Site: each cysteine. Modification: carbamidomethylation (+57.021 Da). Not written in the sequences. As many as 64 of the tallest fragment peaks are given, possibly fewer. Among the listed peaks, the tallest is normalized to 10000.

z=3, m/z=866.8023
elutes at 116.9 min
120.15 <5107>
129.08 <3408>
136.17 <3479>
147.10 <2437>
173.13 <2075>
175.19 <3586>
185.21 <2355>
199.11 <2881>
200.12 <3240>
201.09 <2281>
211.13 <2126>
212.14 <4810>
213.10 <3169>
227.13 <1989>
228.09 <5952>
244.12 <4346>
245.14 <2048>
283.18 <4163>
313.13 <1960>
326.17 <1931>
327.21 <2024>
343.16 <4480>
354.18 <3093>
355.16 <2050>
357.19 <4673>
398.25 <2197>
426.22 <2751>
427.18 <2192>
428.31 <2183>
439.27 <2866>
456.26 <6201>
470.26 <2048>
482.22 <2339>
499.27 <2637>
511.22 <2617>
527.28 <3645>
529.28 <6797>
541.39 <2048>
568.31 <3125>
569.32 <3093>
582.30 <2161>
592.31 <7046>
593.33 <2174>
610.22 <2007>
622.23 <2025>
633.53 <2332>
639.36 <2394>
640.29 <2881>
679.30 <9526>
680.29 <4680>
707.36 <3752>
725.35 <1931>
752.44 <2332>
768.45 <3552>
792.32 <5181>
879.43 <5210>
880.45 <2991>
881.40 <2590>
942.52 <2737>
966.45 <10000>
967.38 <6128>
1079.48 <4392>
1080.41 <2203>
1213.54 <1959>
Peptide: INEVLAQLGLDPNAALSSLSGGW[Trp->Kynurenin]LR [probable, 85%]; else none of these [outside chance, 15%]
PTMs: oxidation to kynurenine on W23
Formula: C114H188N32O37
Calculated monoisotopic mass: 2597.3813 Da
Error: +1.4 ppm
Matched intensity: 45%
Neutral mass: 2597.385 Da
Residues the ladder does not order: I1-N2, L5-A6, L8-A14, G21-L24
Interpreted peaks: [(175.19, "y1+"), (592.31, "y5+"), (679.30, "y6+"), (792.32, "y7+"), (879.43, "y8+"), (966.45, "y9+"), (1079.48, "y10+"), (228.09, "b2+"), (357.19, "b3+"), (456.26, "b4+"), (640.29, "b6+"), (768.45, "b7+"), (725.35, "b14++"), (211.13, "b2-NH3+"), (439.27, "b4-NH3+"), (622.23, "b6-H2O+"), (200.12, "a2+"), (593.33, "y5+ iso1"), (680.29, "y6+ iso1"), (880.45, "y8+ iso1"), (967.38, "y9+ iso1"), (1080.41, "y10+ iso1")]

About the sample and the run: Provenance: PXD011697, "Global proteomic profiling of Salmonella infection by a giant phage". The sample was obtained from Salmonella phage SPN3US. The sample: material: cells; medium: M9CA medium with glucose. The protease used was trypsin. Acquisition instrument: Orbitrap Fusion Lumos. Fragment masses are of low resolution, good to about 0.5 m/z.